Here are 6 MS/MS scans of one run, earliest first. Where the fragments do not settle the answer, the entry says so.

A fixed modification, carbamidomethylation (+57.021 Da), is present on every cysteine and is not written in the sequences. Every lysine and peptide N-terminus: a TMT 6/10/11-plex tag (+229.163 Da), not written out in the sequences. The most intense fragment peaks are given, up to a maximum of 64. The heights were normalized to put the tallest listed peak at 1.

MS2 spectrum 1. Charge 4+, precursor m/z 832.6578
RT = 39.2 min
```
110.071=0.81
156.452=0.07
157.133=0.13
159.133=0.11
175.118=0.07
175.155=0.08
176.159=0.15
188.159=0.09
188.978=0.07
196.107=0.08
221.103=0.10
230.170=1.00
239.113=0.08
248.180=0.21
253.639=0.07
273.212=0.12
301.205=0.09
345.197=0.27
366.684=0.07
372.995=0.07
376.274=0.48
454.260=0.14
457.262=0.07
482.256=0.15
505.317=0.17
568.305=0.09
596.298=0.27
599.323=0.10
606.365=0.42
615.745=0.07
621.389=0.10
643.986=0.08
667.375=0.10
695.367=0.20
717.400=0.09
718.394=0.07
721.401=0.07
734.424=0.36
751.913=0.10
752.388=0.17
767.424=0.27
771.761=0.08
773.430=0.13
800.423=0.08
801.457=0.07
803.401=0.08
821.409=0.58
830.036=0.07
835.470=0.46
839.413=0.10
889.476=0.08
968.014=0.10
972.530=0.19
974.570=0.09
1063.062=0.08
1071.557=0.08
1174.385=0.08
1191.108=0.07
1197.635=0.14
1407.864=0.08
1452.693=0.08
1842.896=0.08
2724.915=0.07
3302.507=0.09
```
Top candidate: DHNVGSPPKS(+79.97)PTHAS(+79.97)PQHTQTEK
Estimated confidence: low, 45%
Other candidates: DHNVGSPPKSPT(+79.97)HAS(+79.97)PQHTQTEK - very low, 15%; DHNVGS(+79.97)PPKSPTHAS(+79.97)PQHTQTEK - very low, 15%; DHNVGSPPKS(+79.97)PT(+79.97)HASPQHTQTEK - very low, 10%
Localization is not certain.
Matched peaks for the first candidate: 110.071 -> Imm-H, 221.103 -> internal TH-H2O, 230.170 -> intact tag, 239.113 -> internal TH, 345.197 -> b1, 376.274 -> y1, 454.260 -> a2, 482.256 -> b2, 505.317 -> y2, 568.305 -> a3, 596.298 -> b3, 599.323 -> y8^2, 606.365 -> y3, 667.375 -> a4, 695.367 -> b4, 717.400 -> y4-NH3, 734.424 -> y4, 752.388 -> b5, 821.409 -> b6-H2O, 835.470 -> y5, 839.413 -> b6, 972.530 -> y6, 1197.635 -> y8

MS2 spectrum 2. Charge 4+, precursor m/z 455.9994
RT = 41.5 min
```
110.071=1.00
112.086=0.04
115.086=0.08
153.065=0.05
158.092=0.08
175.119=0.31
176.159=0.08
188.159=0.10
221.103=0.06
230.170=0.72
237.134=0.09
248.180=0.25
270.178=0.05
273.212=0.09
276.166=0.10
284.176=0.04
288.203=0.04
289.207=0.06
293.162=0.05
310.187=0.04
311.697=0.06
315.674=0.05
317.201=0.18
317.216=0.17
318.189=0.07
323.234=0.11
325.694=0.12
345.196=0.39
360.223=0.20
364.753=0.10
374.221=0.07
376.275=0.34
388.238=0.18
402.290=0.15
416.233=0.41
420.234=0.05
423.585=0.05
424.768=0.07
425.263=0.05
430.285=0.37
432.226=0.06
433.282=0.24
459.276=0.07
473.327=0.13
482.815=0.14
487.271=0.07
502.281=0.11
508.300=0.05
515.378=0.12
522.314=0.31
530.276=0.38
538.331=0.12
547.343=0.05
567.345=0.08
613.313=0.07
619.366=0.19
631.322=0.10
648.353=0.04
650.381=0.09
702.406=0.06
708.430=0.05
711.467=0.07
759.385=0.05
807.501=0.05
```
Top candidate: DANTQVHT(+79.97)LRK
Estimated confidence: very high, 99%
Other candidates: n/a
Mods: phosphorylation on T8; Elemental formula: C69[13C]8H132N21[15N]2O25P; Intensity explained: 52%
Matched peaks: 110.071 -> Imm-H, 112.086 -> Imm-R-NH3, 230.170 -> intact tag, 237.134 -> internal VH, 276.166 -> y4^3, 317.201 -> a1, 323.234 -> y3^2, 345.196 -> b1, 364.753 -> y4-H3PO4^2, 376.275 -> y1, 388.238 -> a2, 416.233 -> b2, 433.282 -> y5-H3PO4^2, 482.815 -> y6-H3PO4^2, 502.281 -> a3, 530.276 -> b3, 613.313 -> b4-H2O, 631.322 -> b4, 759.385 -> b5

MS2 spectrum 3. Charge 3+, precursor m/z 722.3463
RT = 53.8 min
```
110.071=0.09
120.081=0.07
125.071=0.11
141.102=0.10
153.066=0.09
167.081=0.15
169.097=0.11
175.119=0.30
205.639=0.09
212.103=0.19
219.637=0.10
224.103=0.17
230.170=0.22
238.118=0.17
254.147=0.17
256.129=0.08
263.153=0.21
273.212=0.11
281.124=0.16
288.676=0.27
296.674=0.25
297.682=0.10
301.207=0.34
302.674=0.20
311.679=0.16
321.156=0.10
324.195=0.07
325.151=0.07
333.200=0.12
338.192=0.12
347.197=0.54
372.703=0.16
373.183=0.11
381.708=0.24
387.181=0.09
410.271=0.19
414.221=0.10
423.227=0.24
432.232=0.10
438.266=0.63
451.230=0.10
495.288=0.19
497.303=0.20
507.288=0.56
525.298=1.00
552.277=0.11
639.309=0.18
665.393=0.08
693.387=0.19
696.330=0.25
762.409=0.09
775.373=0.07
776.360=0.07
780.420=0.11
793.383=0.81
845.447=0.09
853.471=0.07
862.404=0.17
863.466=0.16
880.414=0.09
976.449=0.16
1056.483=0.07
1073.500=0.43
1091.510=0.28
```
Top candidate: AHSPAST(+79.97)LPNSPGSTFER
Estimated confidence: low, 45%
Other candidates: AHSPASTLPNS(+79.97)PGSTFER - very low, 30%; AHSPAS(+79.97)TLPNSPGSTFER - very low, 20%
Localization is not certain.
Matched peaks for the first candidate: 110.071 -> Imm-H, 120.081 -> Imm-F, 141.102 -> internal PA-CO, 169.097 -> internal PA, 175.119 -> y1, 212.103 -> internal PN, 219.637 -> b2^2, 230.170 -> intact tag, 238.118 -> internal SPA-H2O, 254.147 -> b3-H2O^2, 256.129 -> internal SPA, 263.153 -> b3^2, 273.212 -> a1, 301.207 -> b1, 302.674 -> b4-H2O^2, 311.679 -> b4^2, 338.192 -> b5-H2O^2, 347.197 -> b5^2, 381.708 -> b6-H2O^2, 410.271 -> a2, 432.232 -> b7-H3PO4^2, 438.266 -> b2, 451.230 -> y3, 497.303 -> a3, 507.288 -> b3-H2O, 525.298 -> b3, 552.277 -> y4, 639.309 -> y5, 665.393 -> a5, 693.387 -> b5, 696.330 -> y6, 762.409 -> b6-H2O, 775.373 -> y7-H2O, 776.360 -> y7-NH3, 780.420 -> b6, 793.383 -> y7, 862.404 -> y8-H2O, 880.414 -> y8, 976.449 -> y9-H2O, 1073.500 -> y10-H2O, 1091.510 -> y10

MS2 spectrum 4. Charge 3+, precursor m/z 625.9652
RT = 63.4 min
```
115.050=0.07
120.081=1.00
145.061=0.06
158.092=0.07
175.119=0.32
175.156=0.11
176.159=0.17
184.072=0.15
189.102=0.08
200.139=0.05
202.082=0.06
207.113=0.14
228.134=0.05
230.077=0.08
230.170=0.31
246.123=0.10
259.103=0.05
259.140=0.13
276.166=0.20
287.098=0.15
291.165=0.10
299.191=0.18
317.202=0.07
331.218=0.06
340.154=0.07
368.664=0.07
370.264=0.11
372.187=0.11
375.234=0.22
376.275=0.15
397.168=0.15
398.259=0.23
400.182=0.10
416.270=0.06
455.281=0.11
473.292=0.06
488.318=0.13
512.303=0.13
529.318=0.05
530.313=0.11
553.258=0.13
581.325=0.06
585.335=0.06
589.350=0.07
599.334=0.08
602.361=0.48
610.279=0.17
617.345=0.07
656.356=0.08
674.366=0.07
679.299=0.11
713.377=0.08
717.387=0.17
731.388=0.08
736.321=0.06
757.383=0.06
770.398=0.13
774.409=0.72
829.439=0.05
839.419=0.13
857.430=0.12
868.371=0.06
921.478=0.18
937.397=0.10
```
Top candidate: S(+79.97)VGGSGGGSFGDNLVTR
Estimated confidence: high, 95%
Other candidates: n/a
Mods: phosphorylation on S1; Elemental formula: C72[13C]4H124N22[15N]O30P; Intensity explained: 74%
Matched peaks: 115.050 -> internal GG, 120.081 -> Imm-F, 145.061 -> internal GS, 158.092 -> y1-NH3, 175.119 -> y1, 184.072 -> internal GGS-H2O, 200.139 -> internal NL-CO, 202.082 -> internal GGS, 228.134 -> internal NL, 230.077 -> internal DN, 230.170 -> intact tag, 259.103 -> internal GGSG, 259.140 -> y2-NH3, 276.166 -> y2, 287.098 -> internal GDN, 375.234 -> y3, 397.168 -> b1, 398.259 -> b2-H3PO4, 400.182 -> internal GDNL, 455.281 -> b3-H3PO4, 488.318 -> y4, 512.303 -> b4-H3PO4, 553.258 -> b3, 585.335 -> y5-NH3, 599.334 -> b5-H3PO4, 602.361 -> y5, 610.279 -> b4, 656.356 -> b6-H3PO4, 679.299 -> b5-H2O, 713.377 -> b7-H3PO4, 717.387 -> y6, 736.321 -> b6-H2O, 757.383 -> y7-NH3, 770.398 -> b8-H3PO4, 774.409 -> y7, 857.430 -> b9-H3PO4, 868.371 -> b8, 921.478 -> y8, 937.397 -> b9-H2O

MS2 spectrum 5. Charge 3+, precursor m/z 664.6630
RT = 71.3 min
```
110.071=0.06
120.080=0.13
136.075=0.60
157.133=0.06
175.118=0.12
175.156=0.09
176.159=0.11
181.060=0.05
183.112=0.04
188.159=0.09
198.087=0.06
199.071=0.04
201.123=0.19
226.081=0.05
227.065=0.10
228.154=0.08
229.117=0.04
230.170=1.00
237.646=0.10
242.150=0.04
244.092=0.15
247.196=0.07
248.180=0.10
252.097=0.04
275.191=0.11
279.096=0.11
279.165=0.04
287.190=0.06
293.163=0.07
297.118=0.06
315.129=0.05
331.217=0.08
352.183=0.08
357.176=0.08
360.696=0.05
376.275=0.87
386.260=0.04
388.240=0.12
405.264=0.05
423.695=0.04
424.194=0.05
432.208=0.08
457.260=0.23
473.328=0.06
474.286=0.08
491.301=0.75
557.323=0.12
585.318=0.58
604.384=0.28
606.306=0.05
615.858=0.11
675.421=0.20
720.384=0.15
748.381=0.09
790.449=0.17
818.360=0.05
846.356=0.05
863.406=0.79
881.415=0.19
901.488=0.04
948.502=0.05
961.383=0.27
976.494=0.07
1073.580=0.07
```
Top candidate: TGS(+79.97)QYDIQDAIDK
Estimated confidence: very high, 99%
Other candidates: n/a
Mods: phosphorylation on S3; Elemental formula: C77[13C]8H137N18[15N]2O32P; Intensity explained: 70%
Matched peaks: 136.075 -> Imm-Y, 201.123 -> internal DI-CO, 229.117 -> internal DI, 230.170 -> intact tag, 242.150 -> internal IQ, 244.092 -> internal QD, 279.096 -> internal YD, 315.129 -> internal QDA, 331.217 -> b1, 357.176 -> internal DIQ, 376.275 -> y1, 388.240 -> b2, 457.260 -> b3-H3PO4, 491.301 -> y2, 585.318 -> b4-H3PO4, 604.384 -> y3, 675.421 -> y4, 748.381 -> b5-H3PO4, 790.449 -> y5, 818.360 -> a5, 846.356 -> b5, 863.406 -> b6-H3PO4, 901.488 -> y6-NH3, 961.383 -> b6, 976.494 -> b7-H3PO4

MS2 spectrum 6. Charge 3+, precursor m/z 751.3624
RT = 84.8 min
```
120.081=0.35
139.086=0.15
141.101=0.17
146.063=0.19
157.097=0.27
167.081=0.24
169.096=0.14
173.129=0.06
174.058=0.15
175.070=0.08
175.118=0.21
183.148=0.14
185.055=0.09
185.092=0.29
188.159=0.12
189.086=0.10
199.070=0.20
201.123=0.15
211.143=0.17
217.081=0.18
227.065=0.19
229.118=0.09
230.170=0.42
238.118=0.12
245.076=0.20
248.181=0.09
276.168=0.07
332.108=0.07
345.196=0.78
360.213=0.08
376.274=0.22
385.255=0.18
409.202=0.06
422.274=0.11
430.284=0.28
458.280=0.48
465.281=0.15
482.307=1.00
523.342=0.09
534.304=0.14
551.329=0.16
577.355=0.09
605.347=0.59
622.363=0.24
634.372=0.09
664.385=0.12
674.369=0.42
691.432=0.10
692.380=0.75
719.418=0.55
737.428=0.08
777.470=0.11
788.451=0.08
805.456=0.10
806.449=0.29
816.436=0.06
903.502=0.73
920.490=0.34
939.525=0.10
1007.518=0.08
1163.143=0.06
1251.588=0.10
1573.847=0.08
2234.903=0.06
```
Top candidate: DLFSLDSEDPSPAS(+79.97)PPLR
Estimated confidence: very high, 99%
Other candidates: n/a
Mods: phosphorylation on S14; Elemental formula: C93[13C]4H152N22[15N]O36P; Intensity explained: 84%
Matched peaks: 120.081 -> Imm-F, 141.101 -> internal PA-CO, 157.097 -> internal PS-CO, 167.081 -> internal PS-H2O, 169.096 -> internal PA, 173.129 -> internal SL-CO, 175.118 -> y1, 183.148 -> internal PL-CO, 185.092 -> internal PS, 189.086 -> internal SE-CO, 199.070 -> internal SE-H2O, 201.123 -> internal SL, 211.143 -> internal PL, 217.081 -> internal SE, 227.065 -> internal ED-H2O, 229.118 -> internal LD, 230.170 -> intact tag, 245.076 -> internal ED, 276.168 -> y5-H3PO4^2, 332.108 -> internal DSE, 345.196 -> b1, 360.213 -> y7-H3PO4^2, 385.255 -> y3, 409.202 -> y7^2, 430.284 -> a2, 458.280 -> b2, 465.281 -> y4-NH3, 482.307 -> y4, 551.329 -> y5-H3PO4, 577.355 -> a3, 605.347 -> b3, 622.363 -> y6-H3PO4, 664.385 -> a4, 674.369 -> b4-H2O, 692.380 -> b4, 719.418 -> y7-H3PO4, 777.470 -> a5, 805.456 -> b5, 806.449 -> y8-H3PO4, 903.502 -> y9-H3PO4, 920.490 -> b6, 1007.518 -> b7, 1251.588 -> b9

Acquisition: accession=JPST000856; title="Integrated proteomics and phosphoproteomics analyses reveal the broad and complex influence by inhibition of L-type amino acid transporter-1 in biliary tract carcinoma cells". The sample was prepared from Homo sapiens. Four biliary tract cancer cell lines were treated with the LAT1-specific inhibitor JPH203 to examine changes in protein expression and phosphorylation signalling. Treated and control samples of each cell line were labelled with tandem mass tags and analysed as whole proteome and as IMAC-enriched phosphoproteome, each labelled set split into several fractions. Sample details: strain: KKU-213; material: biliary tract cancer cells; extract: IMAC phosphopeptide enrichment. The proteins underwent trypsin digestion. Tandem mass spectra were obtained on Q Exactive.